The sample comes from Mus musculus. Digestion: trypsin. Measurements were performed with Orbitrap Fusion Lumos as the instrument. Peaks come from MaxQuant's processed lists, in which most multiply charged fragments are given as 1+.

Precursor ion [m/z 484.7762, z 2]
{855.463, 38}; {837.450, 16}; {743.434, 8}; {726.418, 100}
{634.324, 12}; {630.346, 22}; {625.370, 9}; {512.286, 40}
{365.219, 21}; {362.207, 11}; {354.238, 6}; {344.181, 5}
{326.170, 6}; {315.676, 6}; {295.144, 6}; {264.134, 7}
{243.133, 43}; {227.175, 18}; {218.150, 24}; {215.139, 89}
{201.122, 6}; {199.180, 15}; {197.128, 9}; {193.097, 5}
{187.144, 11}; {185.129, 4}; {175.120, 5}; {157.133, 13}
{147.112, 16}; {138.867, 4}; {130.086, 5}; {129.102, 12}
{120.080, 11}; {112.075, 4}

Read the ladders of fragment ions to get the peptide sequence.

A neutral mass of 967.538 Da follows from the precursor at m/z 484.7762 with charge 2+.

In the y series, reading runs from the C-terminus and begins at water plus a proton (19.018):
y1 147.112: +128.094 = K
y2 218.150: +71.038 = A
y3 365.219: +147.069 = F
y4 512.286: +147.067 = F
y5 625.370: +113.084 = L/I
y6 726.418: +101.048 = T
y7 855.463: +129.045 = E
The last y ion falls 113.08 short of MH+, which corresponds to L/I

b ladder as read from the N-terminus, with a proton (1.007) as the base:
b2 243.133: +242.126 = possibly E + L/I, or K + N (order not shown)
b3 344.181: +101.048 = T

Answer: the peptide is LETIFFAK, with calculated mass 967.538 Da. The mass differences alone cannot distinguish L from I.

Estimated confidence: near certain, 99%
Fragment assignments: y6 at 726.418; a2 at 215.139; b2 at 243.133; y4 at 512.286; y7 at 855.463; y2 at 218.150; y3 at 365.219; y1 at 147.112; y7-H2O at 837.450; y1-H2O at 129.102; internal TIF at 362.207; imm(F) at 120.080; y5 at 625.370; y2-NH3 at 201.122; internal FF at 295.144; b3-H2O at 326.170; b3 at 344.181; y1-NH3 at 130.086